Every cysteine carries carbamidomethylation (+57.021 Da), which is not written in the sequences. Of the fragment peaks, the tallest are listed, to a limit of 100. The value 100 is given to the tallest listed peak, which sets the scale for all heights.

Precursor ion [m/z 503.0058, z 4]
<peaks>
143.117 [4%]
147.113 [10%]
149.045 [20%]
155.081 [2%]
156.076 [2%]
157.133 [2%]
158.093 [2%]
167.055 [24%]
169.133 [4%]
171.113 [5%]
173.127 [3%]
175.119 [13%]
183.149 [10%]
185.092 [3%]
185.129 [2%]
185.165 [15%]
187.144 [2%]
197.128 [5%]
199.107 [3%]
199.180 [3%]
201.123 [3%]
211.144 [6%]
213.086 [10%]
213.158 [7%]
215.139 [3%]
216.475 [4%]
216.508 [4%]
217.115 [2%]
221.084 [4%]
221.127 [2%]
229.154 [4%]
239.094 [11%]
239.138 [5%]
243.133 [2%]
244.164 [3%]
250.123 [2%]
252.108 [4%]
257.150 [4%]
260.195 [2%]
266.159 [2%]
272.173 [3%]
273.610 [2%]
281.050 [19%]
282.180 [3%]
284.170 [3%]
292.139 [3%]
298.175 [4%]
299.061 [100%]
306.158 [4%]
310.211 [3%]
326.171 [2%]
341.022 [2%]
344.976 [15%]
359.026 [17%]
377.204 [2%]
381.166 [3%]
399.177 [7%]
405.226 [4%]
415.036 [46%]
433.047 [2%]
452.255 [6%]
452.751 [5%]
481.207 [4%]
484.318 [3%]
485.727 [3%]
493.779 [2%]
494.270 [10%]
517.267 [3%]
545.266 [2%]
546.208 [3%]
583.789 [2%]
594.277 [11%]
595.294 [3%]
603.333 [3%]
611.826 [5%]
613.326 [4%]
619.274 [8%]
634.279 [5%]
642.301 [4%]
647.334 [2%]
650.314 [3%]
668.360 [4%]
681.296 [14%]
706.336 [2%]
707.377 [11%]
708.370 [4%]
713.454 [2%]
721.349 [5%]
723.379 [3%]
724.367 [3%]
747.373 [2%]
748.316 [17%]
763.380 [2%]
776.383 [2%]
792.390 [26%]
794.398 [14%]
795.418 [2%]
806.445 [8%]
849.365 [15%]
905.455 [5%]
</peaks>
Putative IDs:
  HNFM[Oxidation]QLERPGGLDTLHK (0.90)
PTMs: oxidation on M4
Theoretical neutral mass: 2007.9949 Da
Mass error: -0.4 ppm
Intensity explained: 7%
Bond coverage: 9 of 16
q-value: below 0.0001
Protein match: PH domain leucine-rich repeat-containing protein phosphatase 2 (Phlpp2, Q8BXA7)
Location: 278-294
Taxon: Mus musculus
Neutral mass: 2007.994 Da
Annotated peaks: [(147.11, "y1 +K"), (284.17, "y2 +H"), (613.33, "y5 +DTL"), (611.83, "y11(2+)"), (668.36, "y12(2+) +L"), (252.11, "b2 +HN"), (399.18, "b3 +F"), (546.21, "b4 +M[Oxidation]"), (273.61, "b4(2+)"), (642.30, "b11(2+)"), (266.16, "y2-18"), (381.17, "b3-18")]

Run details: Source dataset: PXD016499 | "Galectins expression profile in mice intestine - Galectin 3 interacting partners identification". Sample source (organism): Mus musculus. Sample conditions: strain: C57BL/6; material: jejunum enterocytes. The digesting enzyme was trypsin. Dissociation method: HCD.